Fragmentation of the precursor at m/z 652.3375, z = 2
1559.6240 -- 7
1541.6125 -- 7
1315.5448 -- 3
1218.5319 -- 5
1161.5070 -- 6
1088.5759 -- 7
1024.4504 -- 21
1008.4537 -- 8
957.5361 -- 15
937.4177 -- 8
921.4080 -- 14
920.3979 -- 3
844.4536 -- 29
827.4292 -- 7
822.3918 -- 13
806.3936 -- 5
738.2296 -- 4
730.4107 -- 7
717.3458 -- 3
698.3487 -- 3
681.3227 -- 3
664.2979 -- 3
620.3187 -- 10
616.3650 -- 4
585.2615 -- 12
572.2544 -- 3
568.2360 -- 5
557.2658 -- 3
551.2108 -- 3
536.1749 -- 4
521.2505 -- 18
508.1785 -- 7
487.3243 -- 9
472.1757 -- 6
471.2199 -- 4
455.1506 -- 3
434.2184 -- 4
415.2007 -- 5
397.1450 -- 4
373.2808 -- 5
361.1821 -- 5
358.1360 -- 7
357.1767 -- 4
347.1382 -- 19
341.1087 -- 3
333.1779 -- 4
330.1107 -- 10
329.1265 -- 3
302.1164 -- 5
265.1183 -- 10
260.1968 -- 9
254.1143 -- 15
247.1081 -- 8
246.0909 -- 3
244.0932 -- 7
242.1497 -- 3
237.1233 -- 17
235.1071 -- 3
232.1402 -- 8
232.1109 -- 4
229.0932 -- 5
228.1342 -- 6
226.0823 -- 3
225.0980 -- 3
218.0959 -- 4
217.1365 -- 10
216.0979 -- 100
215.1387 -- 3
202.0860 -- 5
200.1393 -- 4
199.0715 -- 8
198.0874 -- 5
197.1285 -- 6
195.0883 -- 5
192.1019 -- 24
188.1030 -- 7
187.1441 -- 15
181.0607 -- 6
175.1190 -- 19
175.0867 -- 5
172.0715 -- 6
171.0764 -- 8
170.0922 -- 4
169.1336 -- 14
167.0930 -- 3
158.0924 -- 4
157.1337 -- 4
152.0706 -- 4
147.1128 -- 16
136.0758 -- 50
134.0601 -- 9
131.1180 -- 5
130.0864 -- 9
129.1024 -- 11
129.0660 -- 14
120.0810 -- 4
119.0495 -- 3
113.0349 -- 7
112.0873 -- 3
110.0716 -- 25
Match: TNMINNENLLK - 0.99
Molecular formula: C54H94N16O19S
Calculated mass: 1302.6602 Da
Precursor error: +0.2 ppm
Cleavages seen: 9 of 10
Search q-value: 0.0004
Organism: Spodoptera frugiperda
Neutral mass: 1302.660 Da
Order taken from the database: T1-N2
Peak labels:
- y1-H2O, 129.1024
- y1-NH3, 130.0864
- y1, 147.1128
- a2, 188.1030
- b2-H2O, 198.0874
- b2-NH3, 199.0715
- b2, 216.0979
- y2, 260.1968
- b3-H2O, 329.1265
- b3-NH3, 330.1107
- b3, 347.1382
- internal-ENL, 357.1767
- internal-NNE, 358.1360
- y3, 373.2808
- internal-INNE, 471.2199
- internal-NNEN, 472.1757
- y4, 487.3243
- y5, 616.3650
- y6, 730.4107
- y7-NH3, 827.4292
- y7, 844.4536
- y8, 957.5361
- y9, 1088.5759

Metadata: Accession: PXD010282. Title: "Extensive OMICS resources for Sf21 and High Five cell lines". Organisms in this study: Spodoptera frugiperda and Trichoplusia ni. Experimental condition: strain: Sf21; material: cells; extract: tryptic peptides, high pH reversed-phase prefractionated; method: MaxQuant Andromeda peak list, HCD FTMS. The sample was digested using trypsin. Note that fragments of known charge are reported as if singly charged.